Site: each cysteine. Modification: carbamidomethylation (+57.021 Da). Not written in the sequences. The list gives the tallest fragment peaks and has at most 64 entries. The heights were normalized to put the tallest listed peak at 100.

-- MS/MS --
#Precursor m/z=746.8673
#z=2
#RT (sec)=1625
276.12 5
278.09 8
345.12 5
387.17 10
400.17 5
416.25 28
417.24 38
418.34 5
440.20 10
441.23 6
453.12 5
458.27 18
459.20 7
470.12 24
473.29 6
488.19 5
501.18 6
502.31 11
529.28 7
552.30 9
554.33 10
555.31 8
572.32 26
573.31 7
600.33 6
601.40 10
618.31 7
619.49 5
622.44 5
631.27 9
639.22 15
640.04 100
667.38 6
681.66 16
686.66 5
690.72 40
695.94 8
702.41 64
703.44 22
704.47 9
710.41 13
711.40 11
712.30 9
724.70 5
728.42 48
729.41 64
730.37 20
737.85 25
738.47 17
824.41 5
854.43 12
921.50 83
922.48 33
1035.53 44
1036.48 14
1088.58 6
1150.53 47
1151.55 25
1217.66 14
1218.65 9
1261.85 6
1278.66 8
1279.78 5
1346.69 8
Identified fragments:
y_2+: 276.12
y_3-H2O+: 387.17
b_4-H2O+: 440.20
b_4+: 458.27
b_4+ isotope: 459.20
y_4+: 552.30
b_5-H2O+: 554.33
b_5+: 572.32
b_5+ isotope: 573.31
y_5-NH3+: 622.44
y_5+: 639.22
y_11++: 640.04
y_12++: 690.72
y_6+: 710.41
precursor-H2O++: 737.85
y_7+: 824.41
b_8+: 854.43
y_8+: 921.50
y_8+ isotope: 922.48
y_9+: 1035.53
y_9+ isotope: 1036.48
b_10+: 1088.58
y_10+: 1150.53
y_10+ isotope: 1151.55
b_11+: 1217.66
b_11+ isotope: 1218.65
y_11+: 1278.66
y_11+ isotope: 1279.78
b_12+: 1346.69
Peptide matches:
1) ITKDNPNASFEEK (99%)
PTMs: none
Molecular formula: C64H101N17O24
Theoretical neutral mass: 1491.7205 Da
Precursor error: -0.3 ppm
Matched intensity: 54%
Backbone bonds with an ion: 12 of 12
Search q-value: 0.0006
Species: Thermaerobacillus caldiproteolyticus
Neutral mass: 1491.720 Da
Order not shown by the fragments: none

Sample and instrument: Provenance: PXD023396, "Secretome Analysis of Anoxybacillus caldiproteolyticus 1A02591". The specimen is from Thermaerobacillus caldiproteolyticus. Recorded for this sample: strain: 1A02591; material: culture supernatant (secretome); medium: casein medium (0.3% casein, 0.2% yeast extract, artificial seawater, pH 7.5); time: 12 h growth at 55°C; extract: TCA/acetone precipitated proteins, trypsin digest; genome: JAEILW000000000. The sample was digested using trypsin. Spectra from LTQ Orbitrap Elite, fragmentation method CID. Fragments were measured at unit resolution, so match them within 0.5 m/z.